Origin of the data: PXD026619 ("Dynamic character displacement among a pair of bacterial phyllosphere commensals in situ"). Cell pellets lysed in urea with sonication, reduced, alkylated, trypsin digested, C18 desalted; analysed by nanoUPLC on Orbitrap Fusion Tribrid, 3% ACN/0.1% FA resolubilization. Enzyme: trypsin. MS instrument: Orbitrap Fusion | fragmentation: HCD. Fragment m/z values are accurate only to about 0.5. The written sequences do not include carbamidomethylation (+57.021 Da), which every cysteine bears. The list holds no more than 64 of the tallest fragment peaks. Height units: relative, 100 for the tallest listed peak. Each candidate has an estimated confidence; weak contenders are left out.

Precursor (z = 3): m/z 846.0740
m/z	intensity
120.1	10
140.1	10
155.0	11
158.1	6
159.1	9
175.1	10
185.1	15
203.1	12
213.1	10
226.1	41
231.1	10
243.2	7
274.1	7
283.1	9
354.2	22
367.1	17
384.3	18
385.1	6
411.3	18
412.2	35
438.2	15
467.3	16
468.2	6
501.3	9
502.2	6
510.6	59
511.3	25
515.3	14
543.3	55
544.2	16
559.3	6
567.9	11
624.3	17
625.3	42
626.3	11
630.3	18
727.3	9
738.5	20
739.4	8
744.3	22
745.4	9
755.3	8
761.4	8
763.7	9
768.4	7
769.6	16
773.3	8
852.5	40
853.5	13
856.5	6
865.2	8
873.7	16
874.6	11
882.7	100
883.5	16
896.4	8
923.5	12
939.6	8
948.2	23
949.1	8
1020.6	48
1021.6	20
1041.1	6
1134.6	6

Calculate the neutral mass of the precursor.
That works out to 2535.200 Da: (m/z − 1.00728) × 3.

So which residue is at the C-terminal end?
Arginine, i.e. R.

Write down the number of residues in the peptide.
A total of 22 residues.

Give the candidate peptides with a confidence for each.
ETPGAWMPQQFENPANIDVHVR, probability 99%

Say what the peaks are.
immonium F = 120.1, y1-NH3 = 158.1, immonium W = 159.1, y1 = 175.1, a2 = 203.1, b2-H2O = 213.1, b2 = 231.1, y2 = 274.1, b4-H2O = 367.1, y3 = 411.3, b5-H2O = 438.2, y4 = 510.6, y10²⁺ = 567.9, b6-H2O = 624.3, y5 = 625.3, y5+i = 626.3, y6 = 738.5, y6+i = 739.4, b7-H2O = 755.3, b7 = 773.3, y7 = 852.5, y7+i = 853.5, y15²⁺ = 882.7, y8 = 923.5, y16²⁺ = 948.2, y9 = 1020.6, y9+i = 1021.6, y17²⁺ = 1041.1, y10 = 1134.6